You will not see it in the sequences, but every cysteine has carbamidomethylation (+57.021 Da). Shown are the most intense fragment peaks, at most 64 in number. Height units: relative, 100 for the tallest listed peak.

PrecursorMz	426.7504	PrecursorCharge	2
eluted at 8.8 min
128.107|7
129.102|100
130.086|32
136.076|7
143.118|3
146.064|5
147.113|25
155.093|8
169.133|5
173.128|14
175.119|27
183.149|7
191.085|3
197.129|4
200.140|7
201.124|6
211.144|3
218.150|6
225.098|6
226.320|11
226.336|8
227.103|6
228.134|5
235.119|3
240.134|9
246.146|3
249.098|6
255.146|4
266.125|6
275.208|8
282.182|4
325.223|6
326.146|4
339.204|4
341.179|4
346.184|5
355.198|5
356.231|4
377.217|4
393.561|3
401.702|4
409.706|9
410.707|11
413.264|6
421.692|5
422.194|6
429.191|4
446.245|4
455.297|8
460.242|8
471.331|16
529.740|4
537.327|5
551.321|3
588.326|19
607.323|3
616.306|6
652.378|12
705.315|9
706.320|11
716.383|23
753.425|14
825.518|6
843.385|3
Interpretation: VTSHPLAK - fairly high, 95%
PTMs: none
Elemental formula: C38H65N11O11
Precursor mass error: -0.3 ppm
Bond coverage: 4 of 7
Protein's organism: Rattus norvegicus
Precursor neutral mass: 851.486 Da
Residues the ladder does not order: S3-L6
Assigned peaks: 129.102 y1-H2O, 130.086 y1-NH3, 147.113 y1, 173.128 a2, 200.140 y2-H2O, 201.124 b2, 218.150 y2, 377.217 y7²⁺, 652.378 y6, 753.425 y7
Probably mixed in: KQVVPEKPVKK [z=3] - 275.208 y2, 356.231 b3, 455.297 b4, 471.331 y4, 825.518 y7

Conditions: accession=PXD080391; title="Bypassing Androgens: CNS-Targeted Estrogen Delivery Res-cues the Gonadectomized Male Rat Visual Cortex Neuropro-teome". Sample origin: Rattus norvegicus. Enzyme: trypsin. Instrument | Orbitrap Exploris 480.